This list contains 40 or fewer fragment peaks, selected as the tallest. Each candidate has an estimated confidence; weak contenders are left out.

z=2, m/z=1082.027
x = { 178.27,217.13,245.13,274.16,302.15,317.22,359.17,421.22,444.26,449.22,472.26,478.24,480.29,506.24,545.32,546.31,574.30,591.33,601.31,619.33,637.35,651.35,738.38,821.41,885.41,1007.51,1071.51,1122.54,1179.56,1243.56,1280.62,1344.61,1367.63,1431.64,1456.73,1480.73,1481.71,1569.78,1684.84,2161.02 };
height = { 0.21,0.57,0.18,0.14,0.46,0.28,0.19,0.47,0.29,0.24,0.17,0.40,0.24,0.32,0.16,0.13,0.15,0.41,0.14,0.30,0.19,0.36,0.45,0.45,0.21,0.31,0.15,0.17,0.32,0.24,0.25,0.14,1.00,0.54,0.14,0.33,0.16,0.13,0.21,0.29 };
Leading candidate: LGPFGFISTGDSVM(ox)SGNYGLK
Estimated confidence: 0.99
Alternative assignments: none found
PTMs: oxidation on M14
Molecular formula: C97H147N23O31S
Calculated mass: 2162.0354 Da
Matched intensity: 67%
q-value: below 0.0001
Order not shown by the fragments: L1-G5, G10-D11, G16-N17, G19-K21
Fragment assignments: internal GPF at 302.15 | y3 at 317.22 | internal GPFG at 359.17 | a5 at 444.26 | internal PFGF at 449.22 | b5 at 472.26 | y4 at 480.29 | a6 at 591.33 | b6-H2O at 601.31 | b6 at 619.33 | y6 at 651.35 | y7 at 738.38 | y8-CH4SO at 821.41 | y8 at 885.41 | y10-CH4SO at 1007.51 | y10 at 1071.51 | y11-CH4SO at 1122.54 | b12 at 1179.56 | y12 at 1243.56 | y13-CH4SO at 1280.62 | y13 at 1344.61 | y14-CH4SO at 1367.63 | y14 at 1431.64 | y15-CH4SO at 1480.73

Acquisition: Recorded for this sample: organism: Cuerna striata; material: spermatostyles (pooled from several males); extract: SDS-PAGE gel slice, in-gel tryptic digest; fraction: gel slice 2. Enzyme used for proteolysis: trypsin. Data were collected on Orbitrap Fusion Lumos.